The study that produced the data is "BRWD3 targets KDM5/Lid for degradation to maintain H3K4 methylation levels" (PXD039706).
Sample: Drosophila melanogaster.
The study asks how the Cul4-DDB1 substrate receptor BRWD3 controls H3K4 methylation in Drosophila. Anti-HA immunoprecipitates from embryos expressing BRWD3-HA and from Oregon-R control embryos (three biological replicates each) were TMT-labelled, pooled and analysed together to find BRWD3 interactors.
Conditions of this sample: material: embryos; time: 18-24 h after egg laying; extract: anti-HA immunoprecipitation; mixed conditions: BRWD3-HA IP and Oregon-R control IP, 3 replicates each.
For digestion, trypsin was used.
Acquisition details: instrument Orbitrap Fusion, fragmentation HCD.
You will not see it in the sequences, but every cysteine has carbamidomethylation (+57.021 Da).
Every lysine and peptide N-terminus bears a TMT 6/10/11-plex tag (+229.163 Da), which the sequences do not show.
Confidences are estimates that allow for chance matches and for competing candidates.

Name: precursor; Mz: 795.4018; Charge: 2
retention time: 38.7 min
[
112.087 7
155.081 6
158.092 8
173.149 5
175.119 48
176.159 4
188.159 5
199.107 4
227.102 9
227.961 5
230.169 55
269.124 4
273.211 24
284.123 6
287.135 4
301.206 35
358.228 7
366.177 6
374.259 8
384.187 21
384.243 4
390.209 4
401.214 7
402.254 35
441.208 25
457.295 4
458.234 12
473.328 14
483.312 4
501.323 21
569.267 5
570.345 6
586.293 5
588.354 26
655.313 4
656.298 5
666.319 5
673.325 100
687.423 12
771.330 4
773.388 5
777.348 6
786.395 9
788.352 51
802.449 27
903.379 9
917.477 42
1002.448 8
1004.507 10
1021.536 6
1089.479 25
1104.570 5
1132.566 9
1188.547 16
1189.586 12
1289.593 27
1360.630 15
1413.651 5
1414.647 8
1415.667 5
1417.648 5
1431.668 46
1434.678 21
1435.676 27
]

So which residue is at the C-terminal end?
It is arginine (R).

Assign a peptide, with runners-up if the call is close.
ATVSVDDSQGPER
Assignment confidence: 0.99

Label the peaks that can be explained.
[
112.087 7 Imm-R-NH3
155.081 6 internal-GP
158.092 8 y1-NH3
173.149 5 unassigned
175.119 48 y1
176.159 4 unassigned
188.159 5 unassigned
199.107 4 internal-PE-CO
227.102 9 internal-PE
227.961 5 unassigned
230.169 55 intact tag
269.124 4 unassigned
273.211 24 a1
284.123 6 internal-GPE
287.135 4 y2-NH3
301.206 35 b1
358.228 7 unassigned
366.177 6 unassigned
374.259 8 a2
384.187 21 y3-NH3
384.243 4 b2-H2O
390.209 4 unassigned
401.214 7 y3
402.254 35 b2
441.208 25 y4-NH3
457.295 4 unassigned
458.234 12 y4
473.328 14 a3
483.312 4 b3-H2O
501.323 21 b3
569.267 5 y5-NH3
570.345 6 b4-H2O
586.293 5 y5
588.354 26 b4
655.313 4 y6-H2O
656.298 5 y6-NH3
666.319 5 unassigned
673.325 100 y6
687.423 12 b5
771.330 4 y7-NH3
773.388 5 unassigned
777.348 6 unassigned
786.395 9 prec-H2O^2
788.352 51 y7
802.449 27 b6
903.379 9 y8
917.477 42 b7
1002.448 8 y9
1004.507 10 b8
1021.536 6 unassigned
1089.479 25 y10
1104.570 5 a9
1132.566 9 b9
1188.547 16 y11
1189.586 12 b10
1289.593 27 y12
1360.630 15 unassigned
1413.651 5 unassigned
1414.647 8 unassigned
1415.667 5 unassigned
1417.648 5 unassigned
1431.668 46 unassigned
1434.678 21 unassigned
1435.676 27 unassigned
]